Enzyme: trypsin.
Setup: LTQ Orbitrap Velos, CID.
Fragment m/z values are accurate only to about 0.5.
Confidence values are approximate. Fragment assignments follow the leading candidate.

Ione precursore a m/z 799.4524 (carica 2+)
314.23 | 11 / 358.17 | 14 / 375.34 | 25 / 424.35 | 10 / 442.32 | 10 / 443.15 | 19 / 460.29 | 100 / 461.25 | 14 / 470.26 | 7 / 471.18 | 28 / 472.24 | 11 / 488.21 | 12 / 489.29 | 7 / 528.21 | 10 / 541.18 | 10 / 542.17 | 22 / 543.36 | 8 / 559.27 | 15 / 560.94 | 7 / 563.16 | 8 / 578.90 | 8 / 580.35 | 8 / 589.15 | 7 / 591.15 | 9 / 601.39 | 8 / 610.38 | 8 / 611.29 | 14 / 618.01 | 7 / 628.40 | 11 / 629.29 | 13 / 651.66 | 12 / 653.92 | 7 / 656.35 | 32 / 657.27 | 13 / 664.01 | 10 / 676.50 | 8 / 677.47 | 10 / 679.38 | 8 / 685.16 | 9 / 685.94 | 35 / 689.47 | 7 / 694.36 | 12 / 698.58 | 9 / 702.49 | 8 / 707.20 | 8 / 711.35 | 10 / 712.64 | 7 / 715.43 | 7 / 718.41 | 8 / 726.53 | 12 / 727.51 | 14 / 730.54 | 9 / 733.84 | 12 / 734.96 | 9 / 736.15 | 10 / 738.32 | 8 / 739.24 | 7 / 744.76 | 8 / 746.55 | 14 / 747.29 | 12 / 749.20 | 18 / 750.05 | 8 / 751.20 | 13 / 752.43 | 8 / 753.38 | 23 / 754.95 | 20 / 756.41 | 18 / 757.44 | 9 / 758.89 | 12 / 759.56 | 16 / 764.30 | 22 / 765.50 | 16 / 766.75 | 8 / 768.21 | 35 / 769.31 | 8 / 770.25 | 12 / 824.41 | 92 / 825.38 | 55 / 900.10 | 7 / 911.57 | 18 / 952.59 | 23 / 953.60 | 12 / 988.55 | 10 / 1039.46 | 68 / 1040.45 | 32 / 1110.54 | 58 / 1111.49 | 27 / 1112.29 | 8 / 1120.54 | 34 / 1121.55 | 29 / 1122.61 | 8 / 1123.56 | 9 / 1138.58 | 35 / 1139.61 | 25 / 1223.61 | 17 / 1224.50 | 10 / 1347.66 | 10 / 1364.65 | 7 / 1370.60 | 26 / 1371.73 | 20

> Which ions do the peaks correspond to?
b3-NH3 at 358.17, b3 at 375.34, y4-NH3 at 443.15, y4 at 460.29, y4 isotope at 461.25, b4-H2O at 470.26, b4-NH3 at 471.18, b4-NH3 isotope at 472.24, b4 at 488.21, b5-H2O or y5-H2O at 541.18, b5-NH3 or y5-NH3 at 542.17, y5 or b5 at 559.27, b6-H2O at 628.40, b6-NH3 at 629.29, y6 at 656.35, y6 isotope at 657.27, y13++ at 685.94, y7 at 727.51, b7-H2O at 756.41, b7-H2O isotope at 757.44, y8 at 824.41, y8 isotope at 825.38, y9 at 952.59, y9 isotope at 953.60, y10 at 1039.46, y10 isotope at 1040.45, y11 at 1110.54, y11 isotope at 1111.49, b11-H2O at 1120.54, b11 at 1138.58, b11 isotope at 1139.61, y12 at 1223.61, y12 isotope at 1224.50, b13-NH3 at 1347.66, b13 at 1364.65, y13 at 1370.60, y13 isotope at 1371.73

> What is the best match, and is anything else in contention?
QVFLASKPAPVPESK
Reliability: very high

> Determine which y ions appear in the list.
y4, y6, y7, y8, y9, y10, y11, y12 and y13.

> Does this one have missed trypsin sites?
Zero missed sites.